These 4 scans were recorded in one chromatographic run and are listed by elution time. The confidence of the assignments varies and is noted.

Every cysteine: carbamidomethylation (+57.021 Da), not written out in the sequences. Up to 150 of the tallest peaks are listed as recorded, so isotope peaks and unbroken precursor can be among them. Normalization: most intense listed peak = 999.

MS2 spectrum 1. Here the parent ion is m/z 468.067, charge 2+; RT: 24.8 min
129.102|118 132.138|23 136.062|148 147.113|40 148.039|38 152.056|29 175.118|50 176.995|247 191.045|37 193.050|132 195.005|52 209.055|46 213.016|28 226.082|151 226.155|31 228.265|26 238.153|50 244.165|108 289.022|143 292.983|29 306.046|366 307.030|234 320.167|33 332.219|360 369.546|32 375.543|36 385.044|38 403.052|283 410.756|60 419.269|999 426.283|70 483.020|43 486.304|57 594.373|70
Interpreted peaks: none
Top hit: not identified

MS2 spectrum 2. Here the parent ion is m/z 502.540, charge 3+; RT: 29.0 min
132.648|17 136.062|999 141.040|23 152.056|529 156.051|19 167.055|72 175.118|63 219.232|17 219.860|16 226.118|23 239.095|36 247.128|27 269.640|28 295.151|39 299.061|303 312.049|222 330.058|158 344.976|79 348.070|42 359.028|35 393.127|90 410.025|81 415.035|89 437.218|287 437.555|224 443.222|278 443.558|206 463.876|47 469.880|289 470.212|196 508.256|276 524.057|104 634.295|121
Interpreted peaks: none
Top hit: not identified

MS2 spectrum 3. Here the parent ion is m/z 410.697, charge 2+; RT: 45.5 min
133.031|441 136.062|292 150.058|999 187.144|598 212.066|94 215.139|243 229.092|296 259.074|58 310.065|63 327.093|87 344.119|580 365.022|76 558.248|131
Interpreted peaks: none
Top hit: unidentified

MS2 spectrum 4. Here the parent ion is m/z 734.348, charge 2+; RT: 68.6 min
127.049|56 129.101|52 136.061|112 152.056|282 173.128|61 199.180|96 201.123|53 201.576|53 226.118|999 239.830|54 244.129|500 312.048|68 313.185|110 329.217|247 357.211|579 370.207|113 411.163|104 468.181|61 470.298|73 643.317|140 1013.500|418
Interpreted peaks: none
Top hit: unknown

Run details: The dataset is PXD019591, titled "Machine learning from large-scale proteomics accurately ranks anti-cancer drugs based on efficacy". Sampled organism(s): Homo sapiens. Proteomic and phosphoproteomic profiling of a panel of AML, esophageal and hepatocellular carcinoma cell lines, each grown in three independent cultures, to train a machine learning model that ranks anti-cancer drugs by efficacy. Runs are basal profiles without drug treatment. Sample conditions: material: cancer cell line. Digestion of the proteins employed trypsin. The experiment used Q Exactive Plus as its mass spectrometer.